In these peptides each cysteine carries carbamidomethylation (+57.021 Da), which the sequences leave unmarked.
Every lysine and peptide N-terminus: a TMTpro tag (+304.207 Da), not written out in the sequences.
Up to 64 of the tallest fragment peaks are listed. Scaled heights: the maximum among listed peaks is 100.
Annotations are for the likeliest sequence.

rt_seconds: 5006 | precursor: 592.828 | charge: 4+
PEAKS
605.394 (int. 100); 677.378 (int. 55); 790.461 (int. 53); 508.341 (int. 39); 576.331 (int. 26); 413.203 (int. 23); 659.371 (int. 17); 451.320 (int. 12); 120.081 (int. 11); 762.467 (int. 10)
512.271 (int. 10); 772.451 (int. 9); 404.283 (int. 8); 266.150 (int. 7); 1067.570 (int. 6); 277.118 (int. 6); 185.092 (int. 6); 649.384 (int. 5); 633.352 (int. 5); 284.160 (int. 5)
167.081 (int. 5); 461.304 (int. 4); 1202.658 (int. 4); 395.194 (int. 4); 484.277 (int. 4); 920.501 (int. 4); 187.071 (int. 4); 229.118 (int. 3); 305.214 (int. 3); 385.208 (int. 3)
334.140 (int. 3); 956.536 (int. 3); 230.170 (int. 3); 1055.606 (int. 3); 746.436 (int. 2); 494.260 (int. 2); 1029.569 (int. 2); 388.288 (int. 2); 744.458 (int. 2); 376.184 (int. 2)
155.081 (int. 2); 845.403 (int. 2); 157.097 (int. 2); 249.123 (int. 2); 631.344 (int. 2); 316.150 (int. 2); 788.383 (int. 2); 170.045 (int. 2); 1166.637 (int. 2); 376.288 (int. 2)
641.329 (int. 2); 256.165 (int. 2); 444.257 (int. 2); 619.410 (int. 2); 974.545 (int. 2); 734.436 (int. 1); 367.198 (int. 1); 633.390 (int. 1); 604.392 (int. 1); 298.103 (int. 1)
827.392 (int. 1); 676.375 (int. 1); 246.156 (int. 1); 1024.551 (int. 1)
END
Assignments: 120.081: imm F; 155.081: internal-PG; 157.097: internal-PS-CO; 167.081: internal-PS-H2O; 185.092: internal-PS; 187.071: internal-EG; 229.118: internal-VE; 249.123: internal-FE-CO; 266.150: internal-PSV-H2O; 277.118: internal-FE; 284.160: internal-PSV; 305.214: cleaved tag; 316.150: internal-SVE; 334.140: internal-FEG; 376.184: internal-EVF; 376.288: a1; 404.283: b1; 413.203: internal-PSVE; 451.320: y1; 461.304: b2; 508.341: y2; 512.271: internal-PSVEV; 576.331: b3; 605.394: y3; 649.384: a4; 659.371: b4-H2O; 677.378: b4; 734.436: y4; 762.467: a5; 772.451: b5-H2O; 790.461: b5; 920.501: y6; 956.536: b7-H2O; 974.545: b7; 1055.606: b8-H2O; 1067.570: y7; 1166.637: y8; 1202.658: b9
Assignment: VGDTIPSVEVFEGEPGK
Confidence: firm
Runners-up: none close
Explained intensity: 89%
Bonds covered: 13 of 16
Protein match: Peroxiredoxin-5, mitochondrial (Prdx5, Q9R063)
Taxon: Rattus norvegicus

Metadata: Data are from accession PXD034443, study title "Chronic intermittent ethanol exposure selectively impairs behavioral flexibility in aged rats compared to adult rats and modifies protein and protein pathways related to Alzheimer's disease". Origin (species): Rattus norvegicus. Experimental condition: material: hippocampus; time: young adult (8 weeks old at start); tmt mix: ethanol gavage and water gavage rats; fraction: 19. Protease for the digest: trypsin. Spectra from Q Exactive HF.